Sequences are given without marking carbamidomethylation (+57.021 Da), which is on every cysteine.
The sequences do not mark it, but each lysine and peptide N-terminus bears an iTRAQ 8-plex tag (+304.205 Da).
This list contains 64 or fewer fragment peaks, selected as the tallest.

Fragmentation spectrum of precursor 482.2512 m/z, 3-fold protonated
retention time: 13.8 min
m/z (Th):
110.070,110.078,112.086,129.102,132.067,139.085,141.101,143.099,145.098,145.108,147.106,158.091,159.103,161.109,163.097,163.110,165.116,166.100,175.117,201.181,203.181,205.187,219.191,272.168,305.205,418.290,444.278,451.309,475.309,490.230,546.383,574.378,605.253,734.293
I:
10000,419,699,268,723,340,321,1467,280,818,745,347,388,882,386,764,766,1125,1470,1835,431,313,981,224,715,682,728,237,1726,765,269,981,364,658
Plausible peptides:
1. LGVHEDSNNR [high]
Modifications: only the fixed ones; Monoisotopic mass: 1443.7373 Da; Precursor mass error: -3.8 ppm; Matched intensity: 56%; Bond coverage: 7 of 9; Organism: Drosophila melanogaster; Precursor neutral mass: 1443.732 Da; Order not shown by the fragments: S7-N9
Peak identities:
m/z 110.070: imm(H)
m/z 475.309: b2
m/z 175.117: y1
m/z 574.378: b3
m/z 490.230: y4
m/z 305.205: cleaved tag
m/z 112.086: imm(R-NH3)
m/z 418.290: b1
m/z 734.293: y6
m/z 605.253: y5
m/z 158.091: y1-NH3
m/z 546.383: a3

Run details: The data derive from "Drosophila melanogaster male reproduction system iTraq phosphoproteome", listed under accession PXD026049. The specimen is from Drosophila melanogaster. Protein digestion was performed with trypsin. MS instrument: Q Exactive HF | fragmentation: HCD.